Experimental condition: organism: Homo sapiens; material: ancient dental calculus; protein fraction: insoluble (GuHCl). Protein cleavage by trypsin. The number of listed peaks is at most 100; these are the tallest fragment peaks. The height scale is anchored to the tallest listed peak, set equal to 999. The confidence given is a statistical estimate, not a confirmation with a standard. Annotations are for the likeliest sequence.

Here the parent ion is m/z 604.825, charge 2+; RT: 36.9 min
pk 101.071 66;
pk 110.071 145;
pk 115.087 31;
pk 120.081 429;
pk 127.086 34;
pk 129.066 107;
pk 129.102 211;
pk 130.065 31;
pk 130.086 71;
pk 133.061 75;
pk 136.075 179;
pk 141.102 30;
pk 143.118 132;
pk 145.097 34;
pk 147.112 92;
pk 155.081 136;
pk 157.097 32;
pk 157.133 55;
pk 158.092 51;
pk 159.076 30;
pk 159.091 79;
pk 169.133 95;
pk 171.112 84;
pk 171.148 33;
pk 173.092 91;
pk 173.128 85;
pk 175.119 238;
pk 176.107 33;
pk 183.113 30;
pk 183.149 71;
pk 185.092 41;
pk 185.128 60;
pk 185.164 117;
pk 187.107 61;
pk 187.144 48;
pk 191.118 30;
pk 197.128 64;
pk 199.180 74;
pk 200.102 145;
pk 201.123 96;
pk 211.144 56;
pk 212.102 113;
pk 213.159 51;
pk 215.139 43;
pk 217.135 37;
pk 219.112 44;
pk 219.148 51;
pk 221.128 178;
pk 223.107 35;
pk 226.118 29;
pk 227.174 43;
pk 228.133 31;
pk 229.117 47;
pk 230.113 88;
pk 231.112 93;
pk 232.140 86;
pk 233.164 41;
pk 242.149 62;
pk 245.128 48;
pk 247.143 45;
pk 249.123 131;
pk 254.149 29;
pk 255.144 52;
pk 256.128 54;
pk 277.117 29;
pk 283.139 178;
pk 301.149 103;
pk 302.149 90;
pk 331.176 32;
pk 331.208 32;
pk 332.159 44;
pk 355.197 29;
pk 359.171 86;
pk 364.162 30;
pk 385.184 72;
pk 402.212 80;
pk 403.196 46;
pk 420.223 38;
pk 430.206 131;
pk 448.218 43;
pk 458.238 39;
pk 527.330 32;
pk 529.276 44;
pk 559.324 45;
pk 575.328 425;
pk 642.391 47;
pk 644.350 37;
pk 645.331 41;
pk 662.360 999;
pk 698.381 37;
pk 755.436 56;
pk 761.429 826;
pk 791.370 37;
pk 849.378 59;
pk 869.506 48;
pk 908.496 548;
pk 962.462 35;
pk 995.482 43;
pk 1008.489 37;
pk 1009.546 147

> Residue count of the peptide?
It contains 12 residues.

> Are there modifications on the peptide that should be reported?
Negative.

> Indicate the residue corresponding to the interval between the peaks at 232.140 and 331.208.
The difference is 99.068, which corresponds to valine (V), residue mass 99.068.

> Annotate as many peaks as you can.
101.071 = a2, 120.081 = F immonium, 129.066 = b2, 129.102 = int VG-CO, 145.097 = int AT-CO, 155.081 = int AT-H2O, 157.097 = int VG, 158.092 = y1-NH3, 173.092 = int AT, 175.119 = y1, 185.092 = int SP, 187.107 = int VS, 200.102 = b3, 212.102 = int GAT-H2O, 217.135 = int PF-CO, 219.148 = int FV-CO, 221.128 = int TF-CO, 230.113 = int GAT, 231.112 = int TF-H2O, 232.140 = y2, 245.128 = int PF, 247.143 = int FV, 249.123 = int TF, 283.139 = b4-H2O, 301.149 = b4, 331.208 = y3, 332.159 = int SPF, 420.223 = a5, 430.206 = b5-H2O, 448.218 = b5, 529.276 = b6-H2O, 575.328 = y5, 644.350 = y6-H2O, 645.331 = y6-NH3, 662.360 = y6, 761.429 = y7, 908.496 = y8, 1009.546 = y9

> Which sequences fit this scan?
AGATFVSPFVGR
Reliability: 0.99
Alternatives: -

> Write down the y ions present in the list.
y1, y2, y3, y5, y6, y7, y8 and y9.

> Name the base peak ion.
The peak at m/z 662.360 comes from y6, that is, the last 6 residues (SPFVGR), charge 1+.

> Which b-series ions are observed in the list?
b2, b3, b4 and b5.